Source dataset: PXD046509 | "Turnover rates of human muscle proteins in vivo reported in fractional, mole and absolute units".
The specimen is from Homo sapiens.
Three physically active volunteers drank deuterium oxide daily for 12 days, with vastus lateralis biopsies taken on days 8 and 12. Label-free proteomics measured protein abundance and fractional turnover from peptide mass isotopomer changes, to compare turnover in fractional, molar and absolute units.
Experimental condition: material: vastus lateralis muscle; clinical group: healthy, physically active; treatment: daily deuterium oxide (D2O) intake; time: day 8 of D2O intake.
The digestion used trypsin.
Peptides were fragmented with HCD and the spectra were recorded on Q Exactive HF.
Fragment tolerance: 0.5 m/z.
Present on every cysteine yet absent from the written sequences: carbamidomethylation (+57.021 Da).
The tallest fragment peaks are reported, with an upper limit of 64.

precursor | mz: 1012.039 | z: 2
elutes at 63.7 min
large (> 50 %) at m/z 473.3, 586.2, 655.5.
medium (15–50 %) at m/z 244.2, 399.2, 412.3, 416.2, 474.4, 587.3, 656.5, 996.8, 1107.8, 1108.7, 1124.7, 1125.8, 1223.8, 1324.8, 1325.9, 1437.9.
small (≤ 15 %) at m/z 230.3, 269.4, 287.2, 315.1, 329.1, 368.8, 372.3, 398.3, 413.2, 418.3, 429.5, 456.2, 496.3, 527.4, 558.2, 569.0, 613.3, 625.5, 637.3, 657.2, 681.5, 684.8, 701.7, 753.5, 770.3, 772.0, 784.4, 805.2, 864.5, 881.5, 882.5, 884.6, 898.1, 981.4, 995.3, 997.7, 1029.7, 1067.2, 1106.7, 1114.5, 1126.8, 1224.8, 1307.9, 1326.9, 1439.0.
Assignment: (carb)-DAGEGLLTVQILDPEGKPK
Assignment confidence: toss-up, 60%
Observed mass: 2022.063 Da
Peak assignments: b2 = 230.3, y2 = 244.2, b3 = 287.2, y3 = 372.3, b4-H2O = 398.3, b4-NH3 = 399.2, y4-NH3 = 412.3, y4-NH3 isotope = 413.2, b4 = 416.2, y4 = 429.5, b5-NH3 = 456.2, b5 = 473.3, b5 isotope = 474.4, b6 = 586.2, b6 isotope = 587.3, y6 = 655.5, y6 isotope = 656.5, b7-H2O = 681.5, y7-NH3 = 753.5, y7 = 770.3, b9-H2O = 881.5, b9-H2O isotope = 882.5, y10-H2O = 1106.7, y10 = 1124.7, y10 isotope = 1125.8, y11 = 1223.8, y11 isotope = 1224.8, y12 = 1324.8, y12 isotope = 1325.9, y13 = 1437.9, y13 isotope = 1439.0